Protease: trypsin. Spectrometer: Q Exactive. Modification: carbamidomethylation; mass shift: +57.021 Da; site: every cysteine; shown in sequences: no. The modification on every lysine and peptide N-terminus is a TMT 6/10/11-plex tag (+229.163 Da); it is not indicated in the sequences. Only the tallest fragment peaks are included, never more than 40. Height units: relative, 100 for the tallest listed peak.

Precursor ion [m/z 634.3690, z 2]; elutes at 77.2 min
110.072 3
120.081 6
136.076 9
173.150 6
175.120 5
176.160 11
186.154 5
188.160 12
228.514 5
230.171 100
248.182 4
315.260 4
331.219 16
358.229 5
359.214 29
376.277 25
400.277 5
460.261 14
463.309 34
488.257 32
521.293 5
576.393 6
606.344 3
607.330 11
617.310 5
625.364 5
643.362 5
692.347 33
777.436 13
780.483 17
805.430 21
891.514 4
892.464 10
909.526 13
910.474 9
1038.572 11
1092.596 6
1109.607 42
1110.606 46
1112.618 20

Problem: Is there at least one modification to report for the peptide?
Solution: None.

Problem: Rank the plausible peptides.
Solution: EEFGISK [0.98]

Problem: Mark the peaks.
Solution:
ion	m/z
y_1	376.277
y_2	463.309
y_3	576.393
y_5	780.483
y_6	909.526
b_1	359.214
b_2	488.257
b_4	692.347
b_5	805.430
b_6	892.464
y_6-H2O	891.514
b_3-H2O	617.310
a_1	331.219
a_2	460.261
a_3	607.330
a_5	777.436
precursor-H2O++	625.364
immonium F	120.081
cleaved tag	230.171